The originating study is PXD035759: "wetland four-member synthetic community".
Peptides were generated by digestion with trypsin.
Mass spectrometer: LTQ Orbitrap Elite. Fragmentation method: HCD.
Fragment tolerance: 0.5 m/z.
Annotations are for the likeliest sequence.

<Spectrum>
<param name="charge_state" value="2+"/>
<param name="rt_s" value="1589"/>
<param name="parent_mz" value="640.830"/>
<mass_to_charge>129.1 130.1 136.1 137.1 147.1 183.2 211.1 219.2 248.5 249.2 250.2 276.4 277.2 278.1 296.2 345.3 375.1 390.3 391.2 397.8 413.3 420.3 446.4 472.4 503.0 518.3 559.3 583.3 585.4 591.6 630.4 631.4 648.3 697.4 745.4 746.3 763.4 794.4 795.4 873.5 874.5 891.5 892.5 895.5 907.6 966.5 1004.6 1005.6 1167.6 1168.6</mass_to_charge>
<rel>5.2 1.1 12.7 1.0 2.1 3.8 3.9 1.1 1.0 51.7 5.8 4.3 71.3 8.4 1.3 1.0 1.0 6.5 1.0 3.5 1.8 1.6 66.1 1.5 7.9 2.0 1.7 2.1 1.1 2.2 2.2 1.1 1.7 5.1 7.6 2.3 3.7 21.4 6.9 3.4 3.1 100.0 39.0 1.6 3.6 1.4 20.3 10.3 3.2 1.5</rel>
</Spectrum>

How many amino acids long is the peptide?
It has 11 residues.

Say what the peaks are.
129.1: y_1-H2O, 136.1: Imm-Y, 147.1: y_1, 249.2: a_2, 277.2: b_2, 390.3: b_3, 391.2: b_3 iso1, 397.8: y_7^2, 420.3: y_4, 446.4: y_8^2, 503.0: y_9^2, 583.3: y_5, 697.4: y_6, 794.4: y_7, 795.4: y_7 iso1, 873.5: y_8-H2O, 891.5: y_8, 892.5: y_8 iso1, 1004.6: y_9, 1005.6: y_9 iso1, 1167.6: y_10, 1168.6: y_10 iso1

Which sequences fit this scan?
1) IYLPPNYSADK [99%]

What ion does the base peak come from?
Ion: y_8. m/z: 891.5. Corresponds to the last 8 residues (PPNYSADK), charge 1+.

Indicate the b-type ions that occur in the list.
b2 and b3.